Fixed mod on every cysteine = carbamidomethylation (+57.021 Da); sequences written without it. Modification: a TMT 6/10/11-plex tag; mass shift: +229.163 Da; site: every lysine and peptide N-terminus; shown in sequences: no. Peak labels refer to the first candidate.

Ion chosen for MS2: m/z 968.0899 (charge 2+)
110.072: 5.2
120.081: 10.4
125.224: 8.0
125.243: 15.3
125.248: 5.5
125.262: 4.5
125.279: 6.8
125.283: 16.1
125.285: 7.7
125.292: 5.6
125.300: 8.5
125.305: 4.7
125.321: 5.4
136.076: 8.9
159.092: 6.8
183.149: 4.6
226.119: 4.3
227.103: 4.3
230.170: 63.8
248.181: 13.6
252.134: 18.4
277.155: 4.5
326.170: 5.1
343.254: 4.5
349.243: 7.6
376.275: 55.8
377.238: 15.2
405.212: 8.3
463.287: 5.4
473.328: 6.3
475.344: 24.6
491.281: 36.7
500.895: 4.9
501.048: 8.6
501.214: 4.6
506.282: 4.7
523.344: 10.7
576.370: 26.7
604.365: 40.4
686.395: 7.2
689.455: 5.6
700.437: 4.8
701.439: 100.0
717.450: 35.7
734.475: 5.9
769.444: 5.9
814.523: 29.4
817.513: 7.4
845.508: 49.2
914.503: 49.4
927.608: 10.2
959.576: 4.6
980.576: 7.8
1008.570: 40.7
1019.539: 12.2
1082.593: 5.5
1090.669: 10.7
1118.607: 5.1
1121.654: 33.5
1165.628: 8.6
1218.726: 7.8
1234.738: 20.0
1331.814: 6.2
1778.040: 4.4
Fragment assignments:
immonium F	120.081
immonium Y	136.076
int PE	227.103
cleaved tag	230.170
int YI	277.155
int PEV	326.170
a1	349.243
y1	376.275
b1	377.238
int LQY	405.212
a2	463.287
y2	475.344
b2	491.281
a3	576.370
b3	604.365
a4	689.455
y4	701.439
b4	717.450
y5	814.523
a5	817.513
b5	845.508
y6	927.608
parent-NH3++	959.576
a6	980.576
b6	1008.570
y7	1090.669
b7	1121.654
y8	1218.726
b8	1234.738
Putative IDs:
1) FNLLQYILPEVK (99%)
Molecular formula: C88[13C]8H153N17[15N]2O22
Error: +0.3 ppm
Matched intensity: 69%
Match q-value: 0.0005
From protein: Eukaryotic translation initiation factor 3 subunit A (EIF3A, A0A8C5B1G4)
Position in protein: 377-388
Measured neutral mass: 1934.165 Da
Residues whose order the peaks leave open: P9-E10

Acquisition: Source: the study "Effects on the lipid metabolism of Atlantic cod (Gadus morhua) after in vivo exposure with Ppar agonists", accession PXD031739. The origin of the sample is Gadus morhua. The sample: material: liver. Protease used: trypsin. These are HCD spectra acquired on Q Exactive.